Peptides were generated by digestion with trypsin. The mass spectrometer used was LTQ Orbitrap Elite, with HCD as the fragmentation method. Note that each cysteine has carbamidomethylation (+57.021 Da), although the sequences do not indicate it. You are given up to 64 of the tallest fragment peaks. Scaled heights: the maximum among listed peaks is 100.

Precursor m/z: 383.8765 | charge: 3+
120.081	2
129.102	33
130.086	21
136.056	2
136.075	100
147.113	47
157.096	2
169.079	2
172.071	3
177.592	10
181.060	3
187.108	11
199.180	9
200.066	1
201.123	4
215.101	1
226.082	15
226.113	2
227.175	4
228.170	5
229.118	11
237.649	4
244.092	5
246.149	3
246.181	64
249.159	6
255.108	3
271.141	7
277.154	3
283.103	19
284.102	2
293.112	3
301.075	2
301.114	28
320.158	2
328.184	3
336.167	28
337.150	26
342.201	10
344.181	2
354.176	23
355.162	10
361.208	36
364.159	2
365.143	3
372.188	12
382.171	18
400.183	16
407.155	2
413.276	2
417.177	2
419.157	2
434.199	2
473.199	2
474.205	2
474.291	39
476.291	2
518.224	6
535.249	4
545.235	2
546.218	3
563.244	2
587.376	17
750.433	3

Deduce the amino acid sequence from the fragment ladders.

The 3+ precursor ion, m/z 383.8765, has neutral mass 1148.608 Da.

The y-ion series, read from the C-terminus, with a start of 19.018 (water plus a proton):
y1 147.113: +128.095 = K
y2 246.181: +99.068 = V
y3 361.208: +115.027 = D
y4 474.291: +113.083 = L/I
y5 587.376: +113.085 = L/I
y6 750.433: +163.057 = Y
Gap between the last y ion and the whole peptide (MH+): 399.18 = a stretch of undetermined residues

b series, read from the N-terminus, beginning at a proton (1.007):
b2 244.092: +243.085 = a gap that may be D + Q, or E + N, or G + W (this step gives no order)
b3 301.114: +57.022 = G
b4 400.183: +99.069 = V
b5 563.244: +163.061 = Y

These steps get as far as <243.085>GVYLLDVK, leaving the gaps open. Read L as L or I.

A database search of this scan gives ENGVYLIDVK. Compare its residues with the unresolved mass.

243.085: EN, 243.086 by calculation
Peptide mass: 1148.608 Da (calculated).

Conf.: 99%
Annotated peaks:
| m/z | ion |
|---|---|
| 136.08 | Imm-Y |
| 246.18 | y2 |
| 147.11 | y1 |
| 474.29 | y4 |
| 361.21 | y3 |
| 129.10 | y1-H2O |
| 301.11 | b3 |
| 130.09 | y1-NH3 |
| 283.10 | b3-H2O |
| 382.17 | b4-H2O |
| 587.38 | y5 |
| 400.18 | b4 |
| 226.08 | b2-H2O |
| 372.19 | a4 |
| 229.12 | internal ID |
| 187.11 | internal DV-CO |
| 342.20 | internal LID |
| 199.18 | internal LI-CO |
| 271.14 | internal NGV |
| 249.16 | internal YL-CO |
| 244.09 | b2 |
| 228.17 | y2-H2O |
| 535.25 | a5 |
| 237.65 | y4^2 |
| 201.12 | internal ID-CO |
| 227.18 | internal LI |
| 546.22 | b5-NH3 |
| 750.43 | y6 |
| 277.15 | internal YL |
| 172.07 | internal NG |
| 328.18 | internal IDV |
| 563.24 | b5 |
| 545.24 | b5-H2O |
| 344.18 | y3-NH3 |
| 434.20 | internal NGVY |
| 157.10 | internal GV |
| 320.16 | internal GVY |
| 215.10 | internal DV |